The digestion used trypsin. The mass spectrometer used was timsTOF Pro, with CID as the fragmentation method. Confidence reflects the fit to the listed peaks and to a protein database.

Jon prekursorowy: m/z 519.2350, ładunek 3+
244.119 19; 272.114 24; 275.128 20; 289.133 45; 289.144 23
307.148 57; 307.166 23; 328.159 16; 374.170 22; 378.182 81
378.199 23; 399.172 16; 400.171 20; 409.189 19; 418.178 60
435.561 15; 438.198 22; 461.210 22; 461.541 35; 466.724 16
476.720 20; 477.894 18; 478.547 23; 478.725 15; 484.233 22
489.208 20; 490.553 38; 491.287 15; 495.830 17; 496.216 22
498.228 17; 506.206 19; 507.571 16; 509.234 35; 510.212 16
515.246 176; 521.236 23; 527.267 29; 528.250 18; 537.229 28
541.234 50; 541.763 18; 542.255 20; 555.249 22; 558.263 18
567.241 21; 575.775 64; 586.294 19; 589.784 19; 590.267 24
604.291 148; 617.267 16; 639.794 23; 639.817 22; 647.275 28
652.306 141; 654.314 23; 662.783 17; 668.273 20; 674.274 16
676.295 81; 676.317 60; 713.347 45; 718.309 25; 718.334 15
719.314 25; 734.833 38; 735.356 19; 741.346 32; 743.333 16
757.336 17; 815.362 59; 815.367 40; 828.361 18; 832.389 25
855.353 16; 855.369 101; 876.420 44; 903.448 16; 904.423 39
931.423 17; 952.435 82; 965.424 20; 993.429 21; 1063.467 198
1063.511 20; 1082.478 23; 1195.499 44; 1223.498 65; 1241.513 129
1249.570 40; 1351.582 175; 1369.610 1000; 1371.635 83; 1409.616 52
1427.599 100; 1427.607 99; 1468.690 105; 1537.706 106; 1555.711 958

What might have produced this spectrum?
SVC(+57.02)KEHYHHAC(+57.02)K (98%)

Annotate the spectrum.
307.148 -> y2 | 378.182 -> y3 | 400.171 -> internal-C(+57.02)KE-H2O | 418.178 -> internal-C(+57.02)KE | 476.720 -> y7^2 | 509.234 -> internal-YHHA | 515.246 -> y4 | 521.236 -> b8^2 | 541.234 -> y8^2 | 567.241 -> internal-EHYH | 604.291 -> b5 | 652.306 -> y5 | 676.295 -> y10-H2O^2 | 713.347 -> a6 | 734.833 -> y11^2 | 741.346 -> b6 | 815.362 -> y6 | 904.423 -> b7 | 952.435 -> y7 | 1063.467 -> y8-H2O | 1249.570 -> b10 | 1351.582 -> y10-H2O | 1369.610 -> y10 | 1409.616 -> b11 | 1468.690 -> y11 | 1555.711 -> precursor

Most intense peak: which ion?
m/z 1369.610 is identified as y10, representing the last 10 residues (CKEHYHHACK), charge 1+.

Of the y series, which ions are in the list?
y2, y3, y4, y5, y6, y7, y8, y10 and y11.

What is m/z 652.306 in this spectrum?
m/z 652.306 is assigned as y5, that is, the last 5 residues (HHACK), charge 1+.

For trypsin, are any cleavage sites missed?
Yes, 1: after K4.